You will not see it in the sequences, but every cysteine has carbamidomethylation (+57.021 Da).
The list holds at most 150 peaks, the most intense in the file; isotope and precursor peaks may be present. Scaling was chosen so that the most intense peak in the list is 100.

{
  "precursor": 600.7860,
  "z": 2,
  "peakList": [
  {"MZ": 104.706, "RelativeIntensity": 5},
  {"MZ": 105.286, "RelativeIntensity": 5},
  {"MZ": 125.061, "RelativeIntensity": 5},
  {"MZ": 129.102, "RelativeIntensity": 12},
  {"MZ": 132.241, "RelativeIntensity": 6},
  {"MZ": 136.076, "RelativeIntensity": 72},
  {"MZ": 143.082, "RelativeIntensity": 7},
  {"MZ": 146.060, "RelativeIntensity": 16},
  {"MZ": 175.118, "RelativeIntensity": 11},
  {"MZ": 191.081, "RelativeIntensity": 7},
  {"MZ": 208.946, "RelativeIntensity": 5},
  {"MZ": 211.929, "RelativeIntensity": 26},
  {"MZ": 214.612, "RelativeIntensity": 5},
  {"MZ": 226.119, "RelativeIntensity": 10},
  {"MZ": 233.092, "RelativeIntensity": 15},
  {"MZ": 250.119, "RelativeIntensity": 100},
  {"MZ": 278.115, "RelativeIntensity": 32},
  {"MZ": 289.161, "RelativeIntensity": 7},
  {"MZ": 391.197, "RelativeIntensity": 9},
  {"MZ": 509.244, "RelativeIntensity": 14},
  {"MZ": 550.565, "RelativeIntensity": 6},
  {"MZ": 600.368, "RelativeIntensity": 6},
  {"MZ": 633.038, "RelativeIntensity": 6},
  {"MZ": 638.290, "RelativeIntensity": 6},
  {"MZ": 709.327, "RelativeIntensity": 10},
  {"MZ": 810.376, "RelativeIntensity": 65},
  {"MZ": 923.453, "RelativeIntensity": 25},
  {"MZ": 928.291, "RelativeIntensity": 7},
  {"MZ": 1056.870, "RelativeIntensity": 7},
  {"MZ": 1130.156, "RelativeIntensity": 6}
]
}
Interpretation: NYITAEGYNR [99%]
Chemical formula: C52H77N15O18; Monoisotopic mass: 1199.5571 Da; Explained intensity: 68%; Bonds covered: 7 of 9; Source protein: Transcription elongation factor GreB (greB, Q0KD20); Protein's organism: Cupriavidus necator; Order not shown by the fragments: N1-Y2, G7-Y8
Peak labels: a2 250.119; imm Y 136.076; y7 810.376; b2 278.115; y8 923.453; y4 509.244; y1 175.118; y6 709.327; b3 391.197; y2 289.161; y5 638.290

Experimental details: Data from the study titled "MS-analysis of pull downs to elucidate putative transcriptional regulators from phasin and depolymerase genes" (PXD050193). Taxon: Cupriavidus necator H16. Proteins were digested with trypsin. Run on Q Exactive HF. Peaks come from MaxQuant's processed lists, in which most multiply charged fragments are given as 1+.